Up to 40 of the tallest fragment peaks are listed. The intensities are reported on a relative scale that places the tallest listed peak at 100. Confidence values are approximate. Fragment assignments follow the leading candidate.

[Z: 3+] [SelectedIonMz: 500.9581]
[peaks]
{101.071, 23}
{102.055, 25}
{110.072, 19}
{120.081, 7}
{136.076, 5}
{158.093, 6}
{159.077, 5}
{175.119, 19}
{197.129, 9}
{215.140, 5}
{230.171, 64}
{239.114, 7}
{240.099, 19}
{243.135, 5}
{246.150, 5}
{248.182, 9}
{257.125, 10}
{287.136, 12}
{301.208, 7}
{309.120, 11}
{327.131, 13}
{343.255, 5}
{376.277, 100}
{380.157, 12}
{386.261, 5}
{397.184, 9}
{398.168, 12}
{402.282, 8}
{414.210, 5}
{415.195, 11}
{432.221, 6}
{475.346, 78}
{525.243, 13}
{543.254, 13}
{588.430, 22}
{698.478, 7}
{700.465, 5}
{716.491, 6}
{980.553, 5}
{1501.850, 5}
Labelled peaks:
101.071,a1
102.055,E immonium
159.077,SA internal
215.140,LE-CO internal
230.171,whole tag
239.114,b2-H2O
240.099,b2-NH3
243.135,LE internal
257.125,b2
287.136,QSA internal
327.131,b3-NH3
376.277,y1
397.184,b4-H2O
398.168,b4-NH3
415.195,b4
475.346,y2
525.243,b5-H2O
543.254,b5
588.430,y3
698.478,y4-H2O
716.491,y4
Possible identities:
1. QQSAQLEQLVK[TMT6plex] - 99%
Molecular formula: C62[13C]4H114N17[15N]O21
Calculated mass: 1499.8510 Da
Matched intensity: 75%
Cleavages seen: 7 of 10
Source protein: FYVE and coiled-coil domain-containing protein 1 (FYCO1, Q9BQS8)
Observed mass: 1499.852 Da
Residues whose order the peaks leave open: S3-A4, L6-E7

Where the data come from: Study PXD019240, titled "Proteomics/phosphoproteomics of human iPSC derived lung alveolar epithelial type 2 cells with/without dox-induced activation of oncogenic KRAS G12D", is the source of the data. Taxon: Homo sapiens. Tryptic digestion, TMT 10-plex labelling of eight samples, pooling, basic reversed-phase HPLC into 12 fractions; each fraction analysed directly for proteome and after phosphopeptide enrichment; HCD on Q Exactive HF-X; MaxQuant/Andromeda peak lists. The digesting enzyme was trypsin. Mass spectrometer used: Q Exactive HF-X. Peaks come from MaxQuant's processed lists, in which most multiply charged fragments are given as 1+.